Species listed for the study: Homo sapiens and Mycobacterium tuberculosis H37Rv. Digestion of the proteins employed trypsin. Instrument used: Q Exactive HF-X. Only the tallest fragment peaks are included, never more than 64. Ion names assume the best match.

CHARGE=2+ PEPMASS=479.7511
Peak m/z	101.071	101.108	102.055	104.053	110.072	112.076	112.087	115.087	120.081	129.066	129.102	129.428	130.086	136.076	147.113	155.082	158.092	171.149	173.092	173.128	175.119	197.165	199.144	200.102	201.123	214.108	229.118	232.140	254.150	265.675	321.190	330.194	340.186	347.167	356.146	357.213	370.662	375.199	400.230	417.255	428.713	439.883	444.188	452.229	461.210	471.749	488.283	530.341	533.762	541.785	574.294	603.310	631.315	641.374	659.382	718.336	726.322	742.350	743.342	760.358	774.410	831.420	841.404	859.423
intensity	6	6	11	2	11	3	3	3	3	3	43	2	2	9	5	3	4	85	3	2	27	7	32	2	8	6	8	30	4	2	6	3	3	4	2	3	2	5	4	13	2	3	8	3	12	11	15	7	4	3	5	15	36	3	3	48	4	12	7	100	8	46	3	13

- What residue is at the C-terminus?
  Arginine (R).

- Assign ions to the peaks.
  175.12 is y1+ | 232.14 is y2+ | 347.17 is y3+ | 461.21 is y4+ | 574.29 is y5+ | 631.32 is y6+ | 760.36 is y7+ | 859.42 is y8+ | 199.14 is b2+ | 158.09 is y1-NH3+ | 444.19 is y4-NH3+ | 742.35 is y7-H2O+ | 171.15 is a2+ | 201.12 is int(VE-CO) | 229.12 is int(VE) | 102.06 is E immonium | 112.09 is R-NH3 immonium

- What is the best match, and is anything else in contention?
  VVEGLNDGR, 0.99

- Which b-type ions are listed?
  b2.